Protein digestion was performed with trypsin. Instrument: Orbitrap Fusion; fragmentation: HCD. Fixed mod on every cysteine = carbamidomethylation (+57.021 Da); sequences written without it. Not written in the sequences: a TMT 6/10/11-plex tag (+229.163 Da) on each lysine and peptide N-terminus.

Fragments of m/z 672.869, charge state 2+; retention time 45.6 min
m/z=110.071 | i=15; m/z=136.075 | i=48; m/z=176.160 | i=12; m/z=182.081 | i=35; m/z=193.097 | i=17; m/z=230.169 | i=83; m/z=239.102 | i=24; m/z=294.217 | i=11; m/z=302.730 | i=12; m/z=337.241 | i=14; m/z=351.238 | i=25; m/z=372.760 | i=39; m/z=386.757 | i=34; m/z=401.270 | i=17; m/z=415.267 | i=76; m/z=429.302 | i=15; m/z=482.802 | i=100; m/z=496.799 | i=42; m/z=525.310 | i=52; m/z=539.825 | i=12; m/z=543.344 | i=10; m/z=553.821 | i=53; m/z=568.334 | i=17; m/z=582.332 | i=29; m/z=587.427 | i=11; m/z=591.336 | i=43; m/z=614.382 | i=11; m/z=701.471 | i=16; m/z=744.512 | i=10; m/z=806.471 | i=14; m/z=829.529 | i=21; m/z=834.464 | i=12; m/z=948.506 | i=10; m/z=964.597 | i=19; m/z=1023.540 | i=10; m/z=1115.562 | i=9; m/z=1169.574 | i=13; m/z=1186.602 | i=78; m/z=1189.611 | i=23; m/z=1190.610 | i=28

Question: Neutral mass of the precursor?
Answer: Computed: 1343.723 Da. Method: (m/z − 1.00728) × 2.

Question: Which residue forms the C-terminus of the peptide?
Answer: Y (tyrosine).

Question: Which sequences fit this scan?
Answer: KNAGYGGGY
Confidence in the match: confident
Could also be: nothing close

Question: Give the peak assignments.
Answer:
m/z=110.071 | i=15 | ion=unassigned; m/z=136.075 | i=48 | ion=imm(Y); m/z=176.160 | i=12 | ion=unassigned; m/z=182.081 | i=35 | ion=y1; m/z=193.097 | i=17 | ion=unassigned; m/z=230.169 | i=83 | ion=whole tag; m/z=239.102 | i=24 | ion=y2; m/z=294.217 | i=11 | ion=unassigned; m/z=302.730 | i=12 | ion=unassigned; m/z=337.241 | i=14 | ion=unassigned; m/z=351.238 | i=25 | ion=unassigned; m/z=372.760 | i=39 | ion=unassigned; m/z=386.757 | i=34 | ion=unassigned; m/z=401.270 | i=17 | ion=unassigned; m/z=415.267 | i=76 | ion=b4(2+); m/z=429.302 | i=15 | ion=unassigned; m/z=482.802 | i=100 | ion=unassigned; m/z=496.799 | i=42 | ion=b5(2+); m/z=525.310 | i=52 | ion=b6(2+); m/z=539.825 | i=12 | ion=unassigned; m/z=543.344 | i=10 | ion=unassigned; m/z=553.821 | i=53 | ion=b7(2+); m/z=568.334 | i=17 | ion=unassigned; m/z=582.332 | i=29 | ion=b8(2+); m/z=587.427 | i=11 | ion=b1; m/z=591.336 | i=43 | ion=unassigned; m/z=614.382 | i=11 | ion=unassigned; m/z=701.471 | i=16 | ion=b2; m/z=744.512 | i=10 | ion=a3; m/z=806.471 | i=14 | ion=unassigned; m/z=829.529 | i=21 | ion=b4; m/z=834.464 | i=12 | ion=unassigned; m/z=948.506 | i=10 | ion=unassigned; m/z=964.597 | i=19 | ion=unassigned; m/z=1023.540 | i=10 | ion=unassigned; m/z=1115.562 | i=9 | ion=unassigned; m/z=1169.574 | i=13 | ion=unassigned; m/z=1186.602 | i=78 | ion=unassigned; m/z=1189.611 | i=23 | ion=unassigned; m/z=1190.610 | i=28 | ion=unassigned